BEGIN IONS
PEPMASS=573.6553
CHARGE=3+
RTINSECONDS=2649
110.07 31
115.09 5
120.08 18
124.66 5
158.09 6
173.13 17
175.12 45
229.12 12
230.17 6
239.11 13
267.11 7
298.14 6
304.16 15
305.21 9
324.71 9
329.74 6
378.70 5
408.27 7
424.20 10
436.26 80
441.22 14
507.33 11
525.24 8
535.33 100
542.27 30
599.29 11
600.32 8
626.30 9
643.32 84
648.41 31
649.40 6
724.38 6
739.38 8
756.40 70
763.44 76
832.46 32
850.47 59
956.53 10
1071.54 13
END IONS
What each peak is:
y_1 +R	175.12
y_2 +E	304.16
y_3 +H	441.22
y_4 +T	542.27
y_5 +T	643.32
y_6 +L	756.40
y_6++	378.70
y_8 +SI	956.53
y_9 +D	1071.54
b_1 +[+304.2071]-M	436.26
b_2 +V	535.33
b_3 +L	648.41
b_4 +D	763.44
b_5 +S	850.47
y_1-NH3	158.09
y_3-NH3	424.20
y_4-NH3	525.24
y_6-NH3	739.38
b_5-H2O	832.46
a_1	408.27
a_2	507.33
internal LD	229.12
internal TH	239.11
internal HE	267.11
immonium H	110.07
tag ion	305.21
Peptide matches: {"[+304.2071]-MVLDSILTTHER": 0.99}
Modifications: a TMTpro tag on the N-terminus; Elemental formula: C68[13C]7H128N18[15N]2O23S; Calculated mass: 1717.9357 Da; Error: +4.8 ppm; Explained intensity: 87%; Bonds covered: 11 of 11; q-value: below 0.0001; Source protein: Large ribosomal subunit protein mL48 (Mrpl48, E9QPQ8); Species: Mus musculus; Order taken from the database: none

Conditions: This sample is of Mus musculus origin. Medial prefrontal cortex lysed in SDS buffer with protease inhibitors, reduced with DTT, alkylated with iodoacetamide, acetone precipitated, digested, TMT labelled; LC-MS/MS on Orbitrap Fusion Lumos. Recorded for this sample: material: medial prefrontal cortex. Protease: trypsin. Source instrument: Orbitrap Fusion Lumos.